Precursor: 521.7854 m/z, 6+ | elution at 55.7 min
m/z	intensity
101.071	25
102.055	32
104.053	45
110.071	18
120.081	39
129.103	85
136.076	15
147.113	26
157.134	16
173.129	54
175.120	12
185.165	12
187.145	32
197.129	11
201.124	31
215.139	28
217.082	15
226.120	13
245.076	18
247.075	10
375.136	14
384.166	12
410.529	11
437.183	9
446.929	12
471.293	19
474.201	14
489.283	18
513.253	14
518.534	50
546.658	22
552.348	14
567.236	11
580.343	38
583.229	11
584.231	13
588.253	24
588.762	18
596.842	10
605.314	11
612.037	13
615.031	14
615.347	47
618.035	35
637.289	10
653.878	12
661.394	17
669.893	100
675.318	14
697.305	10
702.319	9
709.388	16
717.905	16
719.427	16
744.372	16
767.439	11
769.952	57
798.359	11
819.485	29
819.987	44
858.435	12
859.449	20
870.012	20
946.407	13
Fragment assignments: 147.113 y_1 +K | 471.293 y_4 +PQV | 669.893 y_11²⁺ | 446.929 y_11³⁺ | 719.427 y_12²⁺ +V | 769.952 y_13²⁺ +T | 819.485 y_14²⁺ +V | 546.658 y_14³⁺ | 870.012 y_15²⁺ +T | 580.343 y_15³⁺ | 618.035 y_16³⁺ +L | 247.075 b_2 +MD | 375.136 b_3 +Q | 474.201 b_4 +V | 744.372 b_7 +KAA | 129.103 y_1-H2O | 101.071 imm. Q | 102.055 imm. E | 104.053 imm. M | 819.987 y_14²⁺ iso1
Suggested sequence: MDQVKAAMENGVLTVTVPKEEQKKPQVK
Match confidence: very likely, 90%
PTMs: none | Formula: C135H233N37O43S2 | Calculated mass: 3124.6624 Da | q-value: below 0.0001 | Residues the ladder does not order: M1-D2, K5-A7, M8-V12, P18-K24, P25-V27

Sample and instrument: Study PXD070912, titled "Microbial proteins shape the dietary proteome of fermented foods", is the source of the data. Experimental condition: material: tempeh; extract: SDS lysate, S-Trap tryptic peptides. Protein cleavage by trypsin. Setup: Orbitrap Exploris 480, HCD.